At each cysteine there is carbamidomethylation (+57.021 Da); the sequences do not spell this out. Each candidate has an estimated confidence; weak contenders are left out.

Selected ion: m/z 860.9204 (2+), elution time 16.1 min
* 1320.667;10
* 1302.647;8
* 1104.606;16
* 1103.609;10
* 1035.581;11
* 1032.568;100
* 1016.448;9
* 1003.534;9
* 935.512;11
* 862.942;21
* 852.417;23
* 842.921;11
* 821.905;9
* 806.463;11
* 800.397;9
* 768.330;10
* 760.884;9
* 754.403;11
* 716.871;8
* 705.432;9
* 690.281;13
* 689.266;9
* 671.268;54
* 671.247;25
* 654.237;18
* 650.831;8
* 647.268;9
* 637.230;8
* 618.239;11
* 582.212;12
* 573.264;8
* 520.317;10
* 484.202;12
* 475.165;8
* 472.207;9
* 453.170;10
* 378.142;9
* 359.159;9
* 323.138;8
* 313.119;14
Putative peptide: AENSESAPETSVTASLK
Estimated confidence: probable
Lower-ranked matches: none close
Modified residues: none
Molecular formula: C70H117N19O31
Theoretical neutral mass: 1719.8163 Da
Bond coverage: 6 of 16
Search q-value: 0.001
Neutral mass: 1719.826 Da
Ion assignments:
mz,ion
705.432,y7
806.463,y8
935.512,y9
1032.568,y10
1103.609,y11
760.884,y15^2
618.239,b6
689.266,b7
1302.647,y13-NH3
671.268,b7-H2O
768.330,b8-H2O
852.417,parent-NH3^2

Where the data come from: Protein cleavage by trypsin. Instrument used: timsTOF Pro.